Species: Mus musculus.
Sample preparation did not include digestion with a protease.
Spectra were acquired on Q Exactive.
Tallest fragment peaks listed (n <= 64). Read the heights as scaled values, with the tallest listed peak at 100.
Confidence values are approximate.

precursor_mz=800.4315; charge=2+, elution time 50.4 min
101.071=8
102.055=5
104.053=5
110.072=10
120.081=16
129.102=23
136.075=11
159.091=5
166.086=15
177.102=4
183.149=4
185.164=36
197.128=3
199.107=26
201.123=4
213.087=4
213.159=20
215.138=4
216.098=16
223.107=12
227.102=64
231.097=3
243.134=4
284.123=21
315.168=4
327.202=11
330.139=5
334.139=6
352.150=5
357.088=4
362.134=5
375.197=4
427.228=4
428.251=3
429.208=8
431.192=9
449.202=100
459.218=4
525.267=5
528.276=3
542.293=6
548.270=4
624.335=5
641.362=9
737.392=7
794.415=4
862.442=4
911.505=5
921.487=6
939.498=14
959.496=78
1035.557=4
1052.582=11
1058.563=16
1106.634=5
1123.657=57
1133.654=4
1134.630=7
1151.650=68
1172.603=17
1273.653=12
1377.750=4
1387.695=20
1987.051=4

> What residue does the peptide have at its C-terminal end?
Residue: phenylalanine (F).

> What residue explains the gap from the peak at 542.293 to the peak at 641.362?
The gap equals 99.069 and corresponds to valine (V), which has a residue mass of 99.068.

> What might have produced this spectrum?
IVNTNVPRASVPEGF - 0.99

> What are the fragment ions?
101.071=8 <?>
102.055=5 <immonium E>
104.053=5 <?>
110.072=10 <?>
120.081=16 <immonium F>
129.102=23 <?>
136.075=11 <?>
159.091=5 <?>
166.086=15 <y1>
177.102=4 <?>
183.149=4 <?>
185.164=36 <a2>
197.128=3 <int VP>
199.107=26 <int PE-28>
201.123=4 <?>
213.087=4 <?>
213.159=20 <b2>
215.138=4 <?>
216.098=16 <int NT>
223.107=12 <y2>
227.102=64 <int PE>
231.097=3 <?>
243.134=4 <?>
284.123=21 <int PEG>
315.168=4 <int VNT>
327.202=11 <b3>
330.139=5 <int NTN>
334.139=6 <y3-18>
352.150=5 <y3>
357.088=4 <?>
362.134=5 <?>
375.197=4 <?>
427.228=4 <?>
428.251=3 <b4>
429.208=8 <int VNTN>
431.192=9 <y4-18>
449.202=100 <y4>
459.218=4 <?>
525.267=5 <b5-17>
528.276=3 <?>
542.293=6 <b5>
548.270=4 <y5>
624.335=5 <b6-17>
641.362=9 <b6>
737.392=7 <?>
794.415=4 <?>
862.442=4 <y8>
911.505=5 <?>
921.487=6 <?>
939.498=14 <?>
959.496=78 <y9>
1035.557=4 <b10-17>
1052.582=11 <b10>
1058.563=16 <y10>
1106.634=5 <?>
1123.657=57 <a11>
1133.654=4 <?>
1134.630=7 <b11-17>
1151.650=68 <b11>
1172.603=17 <y11>
1273.653=12 <y12>
1377.750=4 <b13>
1387.695=20 <y13>
1987.051=4 <?>

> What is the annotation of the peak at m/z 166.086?
The ion observed at m/z 166.086 is y1. It represents the last residue (F), charge 1+.

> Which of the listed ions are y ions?
y1, y2, y3, y4, y5, y8, y9, y10, y11, y12 and y13.

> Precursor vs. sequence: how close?
We calculate m/z 800.4281, so the error is +4.2 ppm.

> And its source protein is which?
Macrophage migration inhibitory factor (Mif, P34884), residues 5 to 19.